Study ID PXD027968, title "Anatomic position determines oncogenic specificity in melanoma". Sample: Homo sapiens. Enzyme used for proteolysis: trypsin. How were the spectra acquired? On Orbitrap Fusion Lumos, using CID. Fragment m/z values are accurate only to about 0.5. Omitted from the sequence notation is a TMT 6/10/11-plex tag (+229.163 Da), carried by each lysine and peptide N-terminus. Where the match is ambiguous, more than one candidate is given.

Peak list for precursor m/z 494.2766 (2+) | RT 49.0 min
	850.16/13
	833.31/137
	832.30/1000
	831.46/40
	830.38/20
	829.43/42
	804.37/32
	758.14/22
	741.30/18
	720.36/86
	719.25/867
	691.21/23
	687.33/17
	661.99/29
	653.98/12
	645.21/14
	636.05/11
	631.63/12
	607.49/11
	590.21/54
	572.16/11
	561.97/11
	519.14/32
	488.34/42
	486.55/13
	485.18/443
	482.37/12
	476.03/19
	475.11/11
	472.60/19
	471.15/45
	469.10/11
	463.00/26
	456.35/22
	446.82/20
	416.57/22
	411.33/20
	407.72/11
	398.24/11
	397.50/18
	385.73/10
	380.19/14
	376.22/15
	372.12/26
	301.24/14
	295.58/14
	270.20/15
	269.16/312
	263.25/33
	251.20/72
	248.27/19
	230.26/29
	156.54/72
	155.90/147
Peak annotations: 155.90 y1; 269.16 y2; 372.12 b2; 519.14 b3; 590.21 b4; 719.25 b5; 832.30 b6; 691.21 a5; 804.37 a6; 485.18 precursor-H2O++; 720.36 b5 isotope; 833.31 b6 isotope
Call: AAFAELH
Posterior probability: 0.99
Modified residues: only the fixed ones | Chemical formula: C43[13C]4H71N10[15N]O12 | Matched intensity: 78% | Cleavages seen: 5 of 6 | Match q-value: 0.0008 | Species: Homo sapiens | Measured neutral mass: 986.539 Da